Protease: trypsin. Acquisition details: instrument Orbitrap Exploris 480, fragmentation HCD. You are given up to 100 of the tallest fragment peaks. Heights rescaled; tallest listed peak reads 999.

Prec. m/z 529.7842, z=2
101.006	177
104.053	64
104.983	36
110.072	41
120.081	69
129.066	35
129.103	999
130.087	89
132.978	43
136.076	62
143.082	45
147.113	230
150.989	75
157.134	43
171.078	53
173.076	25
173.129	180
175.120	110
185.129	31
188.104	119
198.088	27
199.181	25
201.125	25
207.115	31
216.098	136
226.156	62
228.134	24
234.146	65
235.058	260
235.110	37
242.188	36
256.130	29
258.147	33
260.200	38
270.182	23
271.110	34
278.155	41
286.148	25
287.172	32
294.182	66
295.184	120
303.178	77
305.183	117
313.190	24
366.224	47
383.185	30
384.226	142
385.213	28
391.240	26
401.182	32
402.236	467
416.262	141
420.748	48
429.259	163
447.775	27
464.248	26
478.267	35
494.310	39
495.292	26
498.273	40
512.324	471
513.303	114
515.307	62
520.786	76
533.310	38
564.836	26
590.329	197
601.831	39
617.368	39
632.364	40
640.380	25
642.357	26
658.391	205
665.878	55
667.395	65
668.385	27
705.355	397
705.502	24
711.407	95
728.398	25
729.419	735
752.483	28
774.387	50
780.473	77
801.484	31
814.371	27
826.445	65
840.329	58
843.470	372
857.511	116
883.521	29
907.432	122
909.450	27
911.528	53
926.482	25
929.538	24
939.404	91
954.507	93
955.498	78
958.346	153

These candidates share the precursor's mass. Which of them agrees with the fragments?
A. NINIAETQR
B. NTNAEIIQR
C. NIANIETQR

Best fit: B
b and y ions matched: 3 for A, 8 for B and 3 for C.

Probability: 99%
Ion assignments: [(729.419, "y6"), (512.324, "y4-17"), (843.470, "y7"), (658.391, "y5"), (416.262, "y3"), (216.098, "b2"), (188.104, "a2"), (175.120, "y1"), (303.178, "y2"), (520.786, "precursor-18(2+)"), (826.445, "y7-17"), (401.182, "b4"), (198.088, "b2-18"), (464.248, "y8-17(2+)"), (286.148, "y2-17"), (640.380, "y5-18")]